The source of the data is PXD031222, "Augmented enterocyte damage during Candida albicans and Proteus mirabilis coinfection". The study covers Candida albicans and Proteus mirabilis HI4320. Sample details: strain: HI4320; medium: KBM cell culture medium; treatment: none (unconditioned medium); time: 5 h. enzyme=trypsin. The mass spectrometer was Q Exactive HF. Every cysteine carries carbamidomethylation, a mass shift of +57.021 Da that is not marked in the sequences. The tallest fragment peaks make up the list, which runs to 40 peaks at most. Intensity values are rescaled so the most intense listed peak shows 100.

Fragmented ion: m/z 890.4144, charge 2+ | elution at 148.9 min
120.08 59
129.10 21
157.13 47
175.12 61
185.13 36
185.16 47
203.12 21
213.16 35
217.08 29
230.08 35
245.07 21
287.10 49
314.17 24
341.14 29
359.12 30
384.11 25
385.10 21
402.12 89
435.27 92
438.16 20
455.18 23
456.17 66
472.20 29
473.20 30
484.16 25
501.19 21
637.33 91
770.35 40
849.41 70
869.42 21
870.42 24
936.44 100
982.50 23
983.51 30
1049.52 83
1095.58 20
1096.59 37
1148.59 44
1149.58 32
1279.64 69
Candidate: DGNDVMVLSPDSDFLR - 0.99
Monoisotopic mass: 1778.8145 Da
Error: -0.2 ppm
Explained intensity: 58%
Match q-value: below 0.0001
Source protein: Protein HflC (hflC, B4F269)
Position in protein: 306-321
Taxon: Proteus mirabilis
Order not shown by the fragments: D1-N3, P10-D11, S12-D13, F14-L15
Labelled peaks: 120.08 immonium F | 175.12 y1 | 230.08 int(ND) | 287.10 b3 | 384.11 b4-H2O | 385.10 b4-NH3 | 402.12 b4 | 435.27 y3 | 473.20 a5 | 484.16 b5-NH3 | 501.19 b5 | 637.33 y5 | 849.41 y7 | 936.44 y8 | 1049.52 y9 | 1148.59 y10 | 1279.64 y11
Apparently also in the isolation window: VLDNEIILVTCGSAFK, 2+, precursor 889.97. Ions: 213.16 b2 | 770.35 y7 | 869.42 y8 | 982.50 y9 | 1095.58 y10